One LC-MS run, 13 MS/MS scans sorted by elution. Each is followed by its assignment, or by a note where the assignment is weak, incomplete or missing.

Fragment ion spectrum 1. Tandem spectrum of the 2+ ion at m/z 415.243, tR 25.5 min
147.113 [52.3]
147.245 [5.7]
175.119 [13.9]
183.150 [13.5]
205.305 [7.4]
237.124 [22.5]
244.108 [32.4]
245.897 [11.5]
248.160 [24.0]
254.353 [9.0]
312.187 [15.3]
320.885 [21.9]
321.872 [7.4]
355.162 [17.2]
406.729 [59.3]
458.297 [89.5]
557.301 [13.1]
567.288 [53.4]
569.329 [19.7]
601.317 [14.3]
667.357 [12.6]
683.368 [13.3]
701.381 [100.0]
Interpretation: KDQPITK
Certainty: likely, 75%
Next best: nothing close
Annotation: 147.11 = y1 +K, 248.16 = y2 +T, 458.30 = y4 +PI, 701.38 = y6 +DQ, 683.37 = b6, 569.33 = y5-NH3, 355.16 = b3-NH3, 406.73 = precursor-NH3++

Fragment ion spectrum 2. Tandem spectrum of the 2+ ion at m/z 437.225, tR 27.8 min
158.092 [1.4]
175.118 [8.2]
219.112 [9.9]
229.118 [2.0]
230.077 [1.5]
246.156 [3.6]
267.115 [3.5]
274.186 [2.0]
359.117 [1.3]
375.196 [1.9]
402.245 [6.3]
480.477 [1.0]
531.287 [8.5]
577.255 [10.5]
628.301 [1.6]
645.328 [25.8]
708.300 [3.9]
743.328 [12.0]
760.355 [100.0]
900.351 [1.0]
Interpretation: IDENVQR
Certainty: possible, 60%
Next best: nothing close
Annotation: 175.12 = y1 +R, 402.25 = y3 +VQ, 645.33 = y5 +EN, 760.36 = y6 +D, 229.12 = b2 +ID, 158.09 = y1-NH3, 628.30 = y5-NH3, 743.33 = y6-NH3, 359.12 = int(DEN)

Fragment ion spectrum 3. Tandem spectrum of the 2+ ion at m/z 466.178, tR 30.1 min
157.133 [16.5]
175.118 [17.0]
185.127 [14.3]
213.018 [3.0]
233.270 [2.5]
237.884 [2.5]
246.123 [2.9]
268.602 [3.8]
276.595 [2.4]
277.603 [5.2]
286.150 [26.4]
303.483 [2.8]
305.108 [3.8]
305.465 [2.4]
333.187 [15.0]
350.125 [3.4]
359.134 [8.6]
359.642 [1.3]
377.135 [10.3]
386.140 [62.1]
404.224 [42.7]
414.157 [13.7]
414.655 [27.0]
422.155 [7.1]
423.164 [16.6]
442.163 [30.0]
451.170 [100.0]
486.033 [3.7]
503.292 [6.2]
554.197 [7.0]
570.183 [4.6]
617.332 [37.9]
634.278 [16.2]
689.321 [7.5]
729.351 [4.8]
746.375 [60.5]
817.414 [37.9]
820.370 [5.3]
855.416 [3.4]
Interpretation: unidentified
Several fragments fit a peptide of similar m/z: LAENVAGTR (2+), giving 175.12 = y1, 185.13 = b2, 333.19 = y3, 404.22 = y4, 503.29 = y5, 617.33 = y6, 746.38 = y7, 817.41 = y8

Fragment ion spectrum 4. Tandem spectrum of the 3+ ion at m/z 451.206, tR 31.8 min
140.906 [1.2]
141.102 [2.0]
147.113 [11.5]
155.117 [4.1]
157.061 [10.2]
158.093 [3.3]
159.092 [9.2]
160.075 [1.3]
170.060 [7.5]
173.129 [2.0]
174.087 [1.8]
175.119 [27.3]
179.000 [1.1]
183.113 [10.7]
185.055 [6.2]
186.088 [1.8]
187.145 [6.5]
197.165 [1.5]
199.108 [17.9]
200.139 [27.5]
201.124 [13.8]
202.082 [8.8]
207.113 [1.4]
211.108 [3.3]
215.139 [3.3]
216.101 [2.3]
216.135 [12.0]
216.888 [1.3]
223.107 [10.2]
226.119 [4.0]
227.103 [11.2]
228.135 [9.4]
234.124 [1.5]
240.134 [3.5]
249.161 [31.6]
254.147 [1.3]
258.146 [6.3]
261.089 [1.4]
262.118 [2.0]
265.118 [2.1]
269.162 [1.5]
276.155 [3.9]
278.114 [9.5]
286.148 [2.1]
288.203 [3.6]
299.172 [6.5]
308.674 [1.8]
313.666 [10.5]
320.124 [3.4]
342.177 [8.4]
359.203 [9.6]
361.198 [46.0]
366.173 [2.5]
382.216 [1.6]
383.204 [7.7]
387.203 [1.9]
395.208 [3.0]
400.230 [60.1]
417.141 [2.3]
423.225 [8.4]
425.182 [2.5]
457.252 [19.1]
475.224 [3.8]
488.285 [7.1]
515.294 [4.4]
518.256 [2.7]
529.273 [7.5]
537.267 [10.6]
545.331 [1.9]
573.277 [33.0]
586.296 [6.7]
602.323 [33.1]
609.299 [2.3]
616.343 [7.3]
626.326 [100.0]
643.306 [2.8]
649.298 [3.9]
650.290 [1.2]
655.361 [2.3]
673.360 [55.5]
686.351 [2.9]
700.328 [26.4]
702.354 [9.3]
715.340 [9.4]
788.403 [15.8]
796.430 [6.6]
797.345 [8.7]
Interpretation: none found

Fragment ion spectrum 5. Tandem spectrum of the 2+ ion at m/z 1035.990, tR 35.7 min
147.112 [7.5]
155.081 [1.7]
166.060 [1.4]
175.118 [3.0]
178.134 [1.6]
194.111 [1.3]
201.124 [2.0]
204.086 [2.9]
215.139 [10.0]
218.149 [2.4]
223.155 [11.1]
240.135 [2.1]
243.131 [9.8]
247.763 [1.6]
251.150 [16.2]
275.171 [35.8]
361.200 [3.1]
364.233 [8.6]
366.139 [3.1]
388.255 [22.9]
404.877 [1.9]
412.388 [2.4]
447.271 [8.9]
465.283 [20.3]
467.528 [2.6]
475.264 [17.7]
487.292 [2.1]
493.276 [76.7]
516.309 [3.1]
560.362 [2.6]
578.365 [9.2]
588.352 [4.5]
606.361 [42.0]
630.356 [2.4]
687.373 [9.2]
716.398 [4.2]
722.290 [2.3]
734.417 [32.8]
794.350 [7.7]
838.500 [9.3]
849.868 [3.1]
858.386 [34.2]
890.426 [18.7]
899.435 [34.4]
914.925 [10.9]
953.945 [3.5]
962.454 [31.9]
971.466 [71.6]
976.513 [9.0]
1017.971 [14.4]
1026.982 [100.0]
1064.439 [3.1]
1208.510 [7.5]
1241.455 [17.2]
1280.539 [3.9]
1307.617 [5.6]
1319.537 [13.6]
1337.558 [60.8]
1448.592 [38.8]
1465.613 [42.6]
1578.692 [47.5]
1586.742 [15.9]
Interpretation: not identified

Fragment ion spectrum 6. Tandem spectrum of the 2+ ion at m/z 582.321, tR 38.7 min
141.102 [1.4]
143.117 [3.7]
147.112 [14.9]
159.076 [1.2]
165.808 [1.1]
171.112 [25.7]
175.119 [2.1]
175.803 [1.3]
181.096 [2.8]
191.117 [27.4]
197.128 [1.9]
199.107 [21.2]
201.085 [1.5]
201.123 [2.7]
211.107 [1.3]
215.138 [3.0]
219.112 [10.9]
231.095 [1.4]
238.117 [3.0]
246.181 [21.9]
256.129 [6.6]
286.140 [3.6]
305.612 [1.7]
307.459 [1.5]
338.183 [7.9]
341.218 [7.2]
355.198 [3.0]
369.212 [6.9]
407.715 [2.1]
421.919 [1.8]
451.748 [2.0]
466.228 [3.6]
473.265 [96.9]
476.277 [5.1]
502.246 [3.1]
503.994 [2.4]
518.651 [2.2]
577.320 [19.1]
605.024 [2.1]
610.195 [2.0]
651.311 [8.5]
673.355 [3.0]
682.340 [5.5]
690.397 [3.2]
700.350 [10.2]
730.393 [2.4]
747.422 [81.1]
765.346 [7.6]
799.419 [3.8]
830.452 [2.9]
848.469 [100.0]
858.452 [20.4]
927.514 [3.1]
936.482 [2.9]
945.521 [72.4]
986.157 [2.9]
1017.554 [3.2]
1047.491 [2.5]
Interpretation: unknown

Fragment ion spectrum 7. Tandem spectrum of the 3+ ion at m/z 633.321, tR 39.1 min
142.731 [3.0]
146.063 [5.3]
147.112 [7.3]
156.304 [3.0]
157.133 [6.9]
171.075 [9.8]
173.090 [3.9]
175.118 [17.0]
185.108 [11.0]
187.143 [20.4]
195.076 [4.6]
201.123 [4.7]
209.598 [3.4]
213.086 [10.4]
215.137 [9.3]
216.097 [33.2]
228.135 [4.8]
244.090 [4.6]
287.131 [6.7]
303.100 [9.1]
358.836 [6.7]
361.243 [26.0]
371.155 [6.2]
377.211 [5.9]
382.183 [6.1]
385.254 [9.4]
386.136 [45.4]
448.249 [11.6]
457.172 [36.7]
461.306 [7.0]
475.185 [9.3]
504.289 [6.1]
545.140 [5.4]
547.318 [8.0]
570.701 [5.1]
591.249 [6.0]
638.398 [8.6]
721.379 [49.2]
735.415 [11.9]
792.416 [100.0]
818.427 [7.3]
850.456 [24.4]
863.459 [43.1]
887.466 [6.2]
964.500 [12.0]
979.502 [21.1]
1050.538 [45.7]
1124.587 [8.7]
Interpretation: unassigned

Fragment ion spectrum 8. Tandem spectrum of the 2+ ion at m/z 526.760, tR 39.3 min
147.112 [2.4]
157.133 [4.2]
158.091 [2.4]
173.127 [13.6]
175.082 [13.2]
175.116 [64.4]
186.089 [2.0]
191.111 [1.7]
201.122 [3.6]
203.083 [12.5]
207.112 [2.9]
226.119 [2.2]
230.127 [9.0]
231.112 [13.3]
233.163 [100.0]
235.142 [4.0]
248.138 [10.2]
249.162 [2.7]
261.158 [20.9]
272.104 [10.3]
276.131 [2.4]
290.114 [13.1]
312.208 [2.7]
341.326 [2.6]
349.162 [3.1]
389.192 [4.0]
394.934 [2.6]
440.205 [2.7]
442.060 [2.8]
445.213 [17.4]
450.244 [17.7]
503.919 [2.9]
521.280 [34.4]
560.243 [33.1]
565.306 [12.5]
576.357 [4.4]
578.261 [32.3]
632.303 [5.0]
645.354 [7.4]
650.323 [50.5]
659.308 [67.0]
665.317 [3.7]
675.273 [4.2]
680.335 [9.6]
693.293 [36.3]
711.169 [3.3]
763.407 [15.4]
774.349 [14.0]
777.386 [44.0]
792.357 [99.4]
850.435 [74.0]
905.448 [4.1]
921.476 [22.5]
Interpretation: unassigned

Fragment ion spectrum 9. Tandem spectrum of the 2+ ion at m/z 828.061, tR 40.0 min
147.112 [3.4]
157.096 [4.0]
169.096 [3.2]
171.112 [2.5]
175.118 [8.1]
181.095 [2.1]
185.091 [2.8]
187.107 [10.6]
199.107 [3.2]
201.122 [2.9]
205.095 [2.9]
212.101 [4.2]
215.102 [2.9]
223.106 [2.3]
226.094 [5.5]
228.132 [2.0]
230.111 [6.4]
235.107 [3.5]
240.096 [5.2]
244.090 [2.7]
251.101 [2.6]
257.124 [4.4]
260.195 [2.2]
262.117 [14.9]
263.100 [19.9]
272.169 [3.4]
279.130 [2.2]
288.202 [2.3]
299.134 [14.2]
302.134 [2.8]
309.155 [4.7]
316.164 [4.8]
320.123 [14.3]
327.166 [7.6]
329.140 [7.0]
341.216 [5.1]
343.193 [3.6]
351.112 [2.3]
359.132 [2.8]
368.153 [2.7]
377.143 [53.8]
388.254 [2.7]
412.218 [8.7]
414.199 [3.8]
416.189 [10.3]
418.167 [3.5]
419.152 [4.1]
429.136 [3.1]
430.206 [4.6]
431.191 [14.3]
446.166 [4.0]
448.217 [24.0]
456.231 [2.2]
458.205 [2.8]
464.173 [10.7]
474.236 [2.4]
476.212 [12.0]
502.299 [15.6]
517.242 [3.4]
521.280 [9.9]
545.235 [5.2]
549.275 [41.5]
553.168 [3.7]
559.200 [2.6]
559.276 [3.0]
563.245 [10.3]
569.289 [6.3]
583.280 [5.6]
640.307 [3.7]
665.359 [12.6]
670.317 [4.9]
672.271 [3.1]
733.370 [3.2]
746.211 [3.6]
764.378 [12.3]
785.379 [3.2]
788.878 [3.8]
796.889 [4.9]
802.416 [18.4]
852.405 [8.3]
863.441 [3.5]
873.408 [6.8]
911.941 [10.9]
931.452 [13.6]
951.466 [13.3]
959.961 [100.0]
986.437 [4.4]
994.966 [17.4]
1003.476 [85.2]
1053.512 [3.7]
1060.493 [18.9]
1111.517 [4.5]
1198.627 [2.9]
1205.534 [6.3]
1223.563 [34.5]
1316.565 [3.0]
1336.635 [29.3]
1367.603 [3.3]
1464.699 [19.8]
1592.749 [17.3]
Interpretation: no peptide assigned

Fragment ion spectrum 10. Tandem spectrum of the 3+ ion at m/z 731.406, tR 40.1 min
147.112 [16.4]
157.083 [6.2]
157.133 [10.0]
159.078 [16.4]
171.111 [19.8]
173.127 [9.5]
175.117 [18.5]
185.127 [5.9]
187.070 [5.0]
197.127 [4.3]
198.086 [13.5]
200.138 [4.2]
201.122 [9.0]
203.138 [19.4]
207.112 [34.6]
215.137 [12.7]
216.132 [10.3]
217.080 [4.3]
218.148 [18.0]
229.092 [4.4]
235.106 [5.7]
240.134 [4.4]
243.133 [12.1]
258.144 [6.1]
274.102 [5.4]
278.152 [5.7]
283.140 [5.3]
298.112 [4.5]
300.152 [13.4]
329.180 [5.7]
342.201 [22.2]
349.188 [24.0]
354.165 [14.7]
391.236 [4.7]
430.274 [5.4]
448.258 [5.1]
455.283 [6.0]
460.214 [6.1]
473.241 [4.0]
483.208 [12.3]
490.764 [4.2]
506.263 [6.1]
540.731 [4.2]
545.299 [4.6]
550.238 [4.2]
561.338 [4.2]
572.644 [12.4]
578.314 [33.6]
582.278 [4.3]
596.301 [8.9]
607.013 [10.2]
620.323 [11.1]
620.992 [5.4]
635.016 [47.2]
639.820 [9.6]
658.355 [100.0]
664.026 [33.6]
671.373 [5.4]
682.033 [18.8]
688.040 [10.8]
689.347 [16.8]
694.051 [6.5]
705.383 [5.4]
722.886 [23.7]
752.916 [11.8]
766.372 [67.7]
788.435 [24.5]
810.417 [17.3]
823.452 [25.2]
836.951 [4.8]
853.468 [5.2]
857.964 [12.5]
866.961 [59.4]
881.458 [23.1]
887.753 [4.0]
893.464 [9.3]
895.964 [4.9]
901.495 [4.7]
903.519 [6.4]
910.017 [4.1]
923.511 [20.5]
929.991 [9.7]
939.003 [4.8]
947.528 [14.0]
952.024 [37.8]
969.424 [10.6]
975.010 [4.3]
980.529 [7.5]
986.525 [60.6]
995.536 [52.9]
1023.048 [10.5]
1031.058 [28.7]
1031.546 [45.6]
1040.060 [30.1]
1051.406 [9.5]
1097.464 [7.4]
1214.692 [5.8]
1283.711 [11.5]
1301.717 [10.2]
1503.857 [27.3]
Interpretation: unidentified

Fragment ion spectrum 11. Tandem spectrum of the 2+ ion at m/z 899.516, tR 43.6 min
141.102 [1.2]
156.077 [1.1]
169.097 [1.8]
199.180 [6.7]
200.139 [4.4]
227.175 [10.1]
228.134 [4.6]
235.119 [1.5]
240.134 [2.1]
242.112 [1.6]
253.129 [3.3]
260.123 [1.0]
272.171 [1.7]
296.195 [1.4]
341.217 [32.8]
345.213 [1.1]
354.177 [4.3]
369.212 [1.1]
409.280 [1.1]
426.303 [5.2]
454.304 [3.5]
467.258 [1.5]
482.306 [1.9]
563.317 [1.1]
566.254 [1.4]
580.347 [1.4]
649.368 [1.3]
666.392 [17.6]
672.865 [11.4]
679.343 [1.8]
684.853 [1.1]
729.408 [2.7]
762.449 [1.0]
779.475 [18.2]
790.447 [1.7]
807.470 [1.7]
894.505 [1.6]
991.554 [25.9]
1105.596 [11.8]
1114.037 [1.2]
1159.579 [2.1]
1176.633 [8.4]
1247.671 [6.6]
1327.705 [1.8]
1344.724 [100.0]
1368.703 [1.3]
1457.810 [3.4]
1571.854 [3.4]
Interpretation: unknown

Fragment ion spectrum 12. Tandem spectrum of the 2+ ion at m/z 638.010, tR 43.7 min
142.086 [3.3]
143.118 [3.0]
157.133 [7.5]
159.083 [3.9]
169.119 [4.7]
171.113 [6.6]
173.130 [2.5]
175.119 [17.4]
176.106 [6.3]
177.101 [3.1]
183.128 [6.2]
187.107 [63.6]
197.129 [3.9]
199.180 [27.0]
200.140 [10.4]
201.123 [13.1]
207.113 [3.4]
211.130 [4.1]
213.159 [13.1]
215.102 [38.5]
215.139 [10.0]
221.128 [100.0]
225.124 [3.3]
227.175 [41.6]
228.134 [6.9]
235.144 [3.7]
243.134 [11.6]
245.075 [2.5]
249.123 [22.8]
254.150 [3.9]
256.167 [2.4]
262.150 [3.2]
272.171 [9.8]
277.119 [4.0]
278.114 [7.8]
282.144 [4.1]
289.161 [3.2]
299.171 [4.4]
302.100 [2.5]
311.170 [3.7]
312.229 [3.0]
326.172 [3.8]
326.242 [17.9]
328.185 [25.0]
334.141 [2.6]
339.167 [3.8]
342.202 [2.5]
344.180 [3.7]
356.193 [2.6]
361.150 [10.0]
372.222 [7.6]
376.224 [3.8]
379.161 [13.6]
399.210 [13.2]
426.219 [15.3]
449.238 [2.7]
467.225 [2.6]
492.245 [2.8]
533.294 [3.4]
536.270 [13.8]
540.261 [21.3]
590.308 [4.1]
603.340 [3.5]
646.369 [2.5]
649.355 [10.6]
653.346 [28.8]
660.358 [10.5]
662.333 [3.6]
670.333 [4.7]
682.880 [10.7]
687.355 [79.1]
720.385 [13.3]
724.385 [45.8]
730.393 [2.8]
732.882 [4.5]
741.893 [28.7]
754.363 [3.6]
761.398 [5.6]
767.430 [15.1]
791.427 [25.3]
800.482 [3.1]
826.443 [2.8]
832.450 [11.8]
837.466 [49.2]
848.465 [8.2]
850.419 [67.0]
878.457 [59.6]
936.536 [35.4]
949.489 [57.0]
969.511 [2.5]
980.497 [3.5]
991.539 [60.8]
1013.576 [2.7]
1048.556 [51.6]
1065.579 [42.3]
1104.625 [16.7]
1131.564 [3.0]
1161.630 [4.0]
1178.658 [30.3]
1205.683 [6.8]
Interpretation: no confident match
Several fragments fit a peptide of similar m/z: LLVVYPWTQR (2+), giving 175.12 = y1, 227.18 = b2, 326.24 = b3, 590.31 = y4, 687.36 = y5, 850.42 = y6, 949.49 = y7, 1048.56 = y8

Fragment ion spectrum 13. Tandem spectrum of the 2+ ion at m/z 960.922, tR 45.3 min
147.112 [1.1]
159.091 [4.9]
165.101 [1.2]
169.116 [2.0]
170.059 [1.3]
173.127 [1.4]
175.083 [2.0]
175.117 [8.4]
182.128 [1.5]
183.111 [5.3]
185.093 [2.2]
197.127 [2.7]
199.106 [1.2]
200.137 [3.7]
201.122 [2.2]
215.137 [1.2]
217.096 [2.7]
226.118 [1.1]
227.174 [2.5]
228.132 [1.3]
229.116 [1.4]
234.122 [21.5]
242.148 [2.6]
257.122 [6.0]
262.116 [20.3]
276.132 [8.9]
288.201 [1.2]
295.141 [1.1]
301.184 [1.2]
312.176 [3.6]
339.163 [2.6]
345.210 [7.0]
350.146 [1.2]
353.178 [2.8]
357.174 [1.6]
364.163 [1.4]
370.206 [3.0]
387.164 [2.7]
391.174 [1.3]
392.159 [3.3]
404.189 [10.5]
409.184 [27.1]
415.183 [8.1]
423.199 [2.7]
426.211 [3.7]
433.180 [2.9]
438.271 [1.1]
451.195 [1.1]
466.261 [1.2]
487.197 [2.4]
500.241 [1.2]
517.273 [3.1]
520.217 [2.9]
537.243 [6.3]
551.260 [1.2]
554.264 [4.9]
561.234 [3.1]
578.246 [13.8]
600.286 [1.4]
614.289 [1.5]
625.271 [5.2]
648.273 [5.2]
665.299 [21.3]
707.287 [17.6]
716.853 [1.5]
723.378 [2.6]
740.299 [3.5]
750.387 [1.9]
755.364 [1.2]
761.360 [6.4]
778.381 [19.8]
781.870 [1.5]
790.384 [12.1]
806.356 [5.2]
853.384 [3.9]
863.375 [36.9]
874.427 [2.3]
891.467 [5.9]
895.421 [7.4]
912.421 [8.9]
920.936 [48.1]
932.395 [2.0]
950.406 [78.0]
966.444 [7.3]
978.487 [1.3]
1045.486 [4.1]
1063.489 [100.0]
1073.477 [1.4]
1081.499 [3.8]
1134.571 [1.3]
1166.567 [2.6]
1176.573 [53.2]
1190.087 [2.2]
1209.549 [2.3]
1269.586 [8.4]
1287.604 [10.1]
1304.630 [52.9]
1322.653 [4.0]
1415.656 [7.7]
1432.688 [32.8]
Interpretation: no reliable match

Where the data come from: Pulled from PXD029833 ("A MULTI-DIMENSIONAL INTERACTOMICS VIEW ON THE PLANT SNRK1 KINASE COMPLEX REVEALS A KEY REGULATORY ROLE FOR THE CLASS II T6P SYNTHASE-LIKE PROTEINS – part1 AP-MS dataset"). This one is from Arabidopsis thaliana. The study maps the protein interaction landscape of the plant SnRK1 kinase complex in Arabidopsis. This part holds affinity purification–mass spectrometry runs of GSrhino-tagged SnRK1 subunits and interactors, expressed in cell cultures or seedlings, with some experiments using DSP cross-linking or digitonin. The digest was prepared with trypsin.